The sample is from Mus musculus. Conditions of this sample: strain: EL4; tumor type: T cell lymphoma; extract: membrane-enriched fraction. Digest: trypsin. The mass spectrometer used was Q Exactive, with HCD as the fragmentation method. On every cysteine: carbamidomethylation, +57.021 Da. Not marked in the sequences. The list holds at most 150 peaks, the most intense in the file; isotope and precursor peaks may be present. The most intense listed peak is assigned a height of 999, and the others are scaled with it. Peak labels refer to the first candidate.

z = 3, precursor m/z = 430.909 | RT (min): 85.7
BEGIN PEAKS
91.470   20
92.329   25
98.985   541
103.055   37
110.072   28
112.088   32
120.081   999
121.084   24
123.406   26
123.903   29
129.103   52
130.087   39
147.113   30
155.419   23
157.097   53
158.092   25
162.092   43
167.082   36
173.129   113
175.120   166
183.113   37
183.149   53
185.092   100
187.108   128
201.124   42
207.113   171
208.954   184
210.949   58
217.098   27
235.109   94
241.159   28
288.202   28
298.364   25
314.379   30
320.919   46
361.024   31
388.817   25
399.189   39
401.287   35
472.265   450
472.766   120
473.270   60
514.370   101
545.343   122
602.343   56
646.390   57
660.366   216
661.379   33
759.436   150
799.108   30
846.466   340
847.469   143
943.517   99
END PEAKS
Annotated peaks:
175.120 → y1 +R
545.343 → y4 +ELK
660.366 → y5 +D
759.436 → y6 +V
846.466 → y7 +S
943.517 → y8 +P
472.265 → y8^2
235.109 → b2 +FS
158.092 → y1-NH3
217.098 → b2-H2O
207.113 → a2
157.097 → internal PS-CO
167.082 → internal PS-H2O
173.129 → internal SL-CO
183.113 → internal SL-H2O
185.092 → internal PS
187.108 → internal SV
201.124 → internal SL
399.189 → internal PSVD
112.088 → R-NH3 immonium
120.081 → F immonium
121.084 → F immonium 13C
472.766 → y8^2 13C
473.270 → y8^2 13C2
847.469 → y7 13C
Proposed peptide: FSLPSVDELKR
Probability correct: 99%
Mods: none
Theoretical neutral mass: 1289.6980 Da
Backbone bonds with an ion: 7 of 10
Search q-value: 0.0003
Protein: Cytokine receptor common subunit gamma (Il2rg, P34902)
Residues: 209-219
Precursor neutral mass: 1289.705 Da